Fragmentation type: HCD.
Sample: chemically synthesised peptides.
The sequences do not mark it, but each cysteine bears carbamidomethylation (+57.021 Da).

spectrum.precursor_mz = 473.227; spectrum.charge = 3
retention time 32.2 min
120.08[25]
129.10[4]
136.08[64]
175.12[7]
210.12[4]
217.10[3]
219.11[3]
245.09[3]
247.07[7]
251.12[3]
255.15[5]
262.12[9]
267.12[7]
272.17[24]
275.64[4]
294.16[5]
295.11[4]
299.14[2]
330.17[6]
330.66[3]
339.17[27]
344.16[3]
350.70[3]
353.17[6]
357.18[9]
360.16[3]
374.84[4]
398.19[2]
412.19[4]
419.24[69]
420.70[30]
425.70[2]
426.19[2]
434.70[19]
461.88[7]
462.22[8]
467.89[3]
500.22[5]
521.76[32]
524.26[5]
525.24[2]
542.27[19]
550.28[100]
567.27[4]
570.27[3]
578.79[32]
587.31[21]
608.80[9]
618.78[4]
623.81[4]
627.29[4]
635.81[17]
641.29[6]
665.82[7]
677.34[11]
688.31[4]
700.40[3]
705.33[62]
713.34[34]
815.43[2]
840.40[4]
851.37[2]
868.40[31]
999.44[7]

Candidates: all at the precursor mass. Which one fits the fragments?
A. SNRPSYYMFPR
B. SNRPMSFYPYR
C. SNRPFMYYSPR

A, sequence SNRPSYYMFPR.

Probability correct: 99%
Ions assigned:
y(1) 175.12
y(2) 272.17
y(3) 419.24
y(3)^2 210.12
y(4) 550.28
y(4)^2 275.64
y(5) 713.34
y(5)^2 357.18
y(9)^2 608.80
y(10)^2 665.82
b(5) 542.27
b(6) 705.33
b(6)^2 353.17
b(7) 868.40
b(7)^2 434.70
b(8) 999.44
b(8)^2 500.22
y(2)-17 255.15
b(5)-18 524.26
b(5)-17 525.24
b(6)-17 688.31
b(6)-18^2 344.16
b(7)-17 851.37
b(7)-18^2 425.70
b(7)-17^2 426.19
a(6) 677.34
a(7) 840.40
YM-28 internal 267.12
YM internal 295.11
imm F 120.08
imm Y 136.08